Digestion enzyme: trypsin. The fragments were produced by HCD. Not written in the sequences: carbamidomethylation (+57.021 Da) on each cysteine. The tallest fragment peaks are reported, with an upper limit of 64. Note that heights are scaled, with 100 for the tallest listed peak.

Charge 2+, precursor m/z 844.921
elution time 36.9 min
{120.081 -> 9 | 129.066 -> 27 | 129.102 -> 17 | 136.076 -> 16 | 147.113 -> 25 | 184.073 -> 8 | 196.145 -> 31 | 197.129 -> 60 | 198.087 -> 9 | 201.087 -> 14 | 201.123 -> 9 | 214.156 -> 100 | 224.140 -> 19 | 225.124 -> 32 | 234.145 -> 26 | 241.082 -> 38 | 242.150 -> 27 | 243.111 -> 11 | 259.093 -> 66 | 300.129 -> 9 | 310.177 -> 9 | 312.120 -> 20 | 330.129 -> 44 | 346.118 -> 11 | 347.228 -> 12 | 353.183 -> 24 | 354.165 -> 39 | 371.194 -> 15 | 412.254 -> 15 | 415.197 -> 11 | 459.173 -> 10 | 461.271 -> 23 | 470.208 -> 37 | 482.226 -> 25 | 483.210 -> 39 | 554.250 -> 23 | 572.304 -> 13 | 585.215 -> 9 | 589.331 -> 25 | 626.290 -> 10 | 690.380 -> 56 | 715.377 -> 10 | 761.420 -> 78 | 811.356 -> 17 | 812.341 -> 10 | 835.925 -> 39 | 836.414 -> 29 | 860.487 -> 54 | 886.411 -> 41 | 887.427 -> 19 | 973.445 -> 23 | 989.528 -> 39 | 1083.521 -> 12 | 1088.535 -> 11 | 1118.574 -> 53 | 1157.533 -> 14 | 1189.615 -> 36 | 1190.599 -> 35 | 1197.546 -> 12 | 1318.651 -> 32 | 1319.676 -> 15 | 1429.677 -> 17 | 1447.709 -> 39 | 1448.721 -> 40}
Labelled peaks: 129.102 y1-H2O; 147.113 y1; 201.087 int. EA; 201.123 int. LS; 214.156 a2; 224.140 b2-H2O; 225.124 b2-NH3; 234.145 y2; 241.082 int. EE-H2O; 242.150 b2; 243.111 int. QN; 259.093 int. EE; 312.120 int. EEA-H2O; 330.129 int. EEA; 347.228 y3; 353.183 b3-H2O; 354.165 b3-NH3; 371.194 b3; 415.197 int. ATQN; 459.173 int. EEAE; 461.271 y4; 482.226 b4-H2O; 483.210 b4-NH3; 554.250 b5-NH3; 572.304 y5-NH3; 589.331 y5; 690.380 y6; 761.420 y7; 811.356 b7-H2O; 812.341 b7-NH3; 835.925 p-H2O++; 836.414 p-NH3++; 860.487 y8; 989.528 y9; 1118.574 y10; 1189.615 y11; 1318.651 y12; 1429.677 y13-H2O; 1447.709 y13; 1448.721 y13 iso1
ID: QIEEAEEVATQNLSK [confident, 99%]
Modifications: none; Formula: C70H117N19O29; Calculated monoisotopic mass: 1687.8265 Da; Bond coverage: 13 of 14; Observed mass: 1687.827 Da; Residues the ladder does not order: Q1-I2